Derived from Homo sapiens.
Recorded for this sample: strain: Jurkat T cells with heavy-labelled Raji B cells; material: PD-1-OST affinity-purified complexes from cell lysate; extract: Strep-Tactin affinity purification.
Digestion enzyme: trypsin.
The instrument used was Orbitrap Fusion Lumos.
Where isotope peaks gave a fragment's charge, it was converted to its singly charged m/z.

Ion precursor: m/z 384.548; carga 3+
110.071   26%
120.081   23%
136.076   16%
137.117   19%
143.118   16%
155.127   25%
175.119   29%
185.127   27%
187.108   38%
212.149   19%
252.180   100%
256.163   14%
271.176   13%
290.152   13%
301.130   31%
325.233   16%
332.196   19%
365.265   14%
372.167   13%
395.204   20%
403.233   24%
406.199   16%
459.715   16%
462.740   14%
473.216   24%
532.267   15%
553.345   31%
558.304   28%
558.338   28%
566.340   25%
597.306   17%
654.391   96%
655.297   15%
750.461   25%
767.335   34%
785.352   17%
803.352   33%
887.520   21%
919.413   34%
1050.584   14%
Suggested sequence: TYHALSNLPK[Label:13C(6)15N(2)]
ID confidence: very strong
Calculated mass: 1150.6226 Da | Cleavages seen: 8 of 9 | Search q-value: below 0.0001 | From protein: 26S proteasome non-ATPase regulatory subunit 11 (PSMD11, O00231) | Location: 176-185
Matched peaks:
imm H	110.071
imm Y	136.076
y1-H2O	137.117
y1	155.127
y2	252.180
y3	365.265
internal YHA	372.167
b4	473.216
y5	566.340
y7	750.461
y8	887.520
y9	1050.584